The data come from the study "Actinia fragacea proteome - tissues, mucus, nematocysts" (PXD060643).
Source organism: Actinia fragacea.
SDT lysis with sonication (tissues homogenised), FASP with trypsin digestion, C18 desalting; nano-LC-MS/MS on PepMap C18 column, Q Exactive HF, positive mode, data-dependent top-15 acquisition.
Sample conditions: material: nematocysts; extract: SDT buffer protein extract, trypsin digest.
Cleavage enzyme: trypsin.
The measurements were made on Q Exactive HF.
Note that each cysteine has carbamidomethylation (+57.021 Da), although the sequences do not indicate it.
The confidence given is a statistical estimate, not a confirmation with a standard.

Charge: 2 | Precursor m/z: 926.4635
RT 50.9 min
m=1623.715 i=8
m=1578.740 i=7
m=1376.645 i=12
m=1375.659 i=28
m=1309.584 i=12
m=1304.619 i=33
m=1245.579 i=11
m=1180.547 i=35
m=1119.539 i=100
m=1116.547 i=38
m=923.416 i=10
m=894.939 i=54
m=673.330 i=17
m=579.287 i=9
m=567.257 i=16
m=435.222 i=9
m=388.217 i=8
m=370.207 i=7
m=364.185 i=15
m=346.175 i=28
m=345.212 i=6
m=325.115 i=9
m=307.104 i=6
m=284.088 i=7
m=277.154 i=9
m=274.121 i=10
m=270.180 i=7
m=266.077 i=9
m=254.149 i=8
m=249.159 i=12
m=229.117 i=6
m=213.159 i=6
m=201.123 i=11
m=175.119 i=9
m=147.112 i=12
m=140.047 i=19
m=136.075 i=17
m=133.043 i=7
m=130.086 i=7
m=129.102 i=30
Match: IYSIAGQPVTQDEFQR
Conf.: near certain, 99%
Modified residues: none
Error: -2.1 ppm
Bonds covered: 8 of 15
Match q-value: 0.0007
Protein match: Calcium uptake protein 3, mitochondrial-like (LOC116290651, A0A6P8HAU7)
Residues: 282-297
Precursor neutral mass: 1850.912 Da
Order not shown by the fragments: I1-Y2, G6-Q7, P8-V9, T10-D12, E13-Q15
Peak identities: 136.08: imm Y; 175.12: y1; 201.12: internal SI; 249.16: a2; 277.15: b2; 346.18: b3-H2O; 364.19: b3; 370.21: internal IAGQ; 435.22: internal YSIA; 579.29: y4; 923.42: y7; 1119.54: y9; 1304.62: y11; 1375.66: y12
Probably co-isolated: KTAGWEPCVEM(ox)LYPR, 2+, precursor 926.94. Ions: 673.33: b6; 1180.55: y9; 1309.58: y10; 1623.72: y13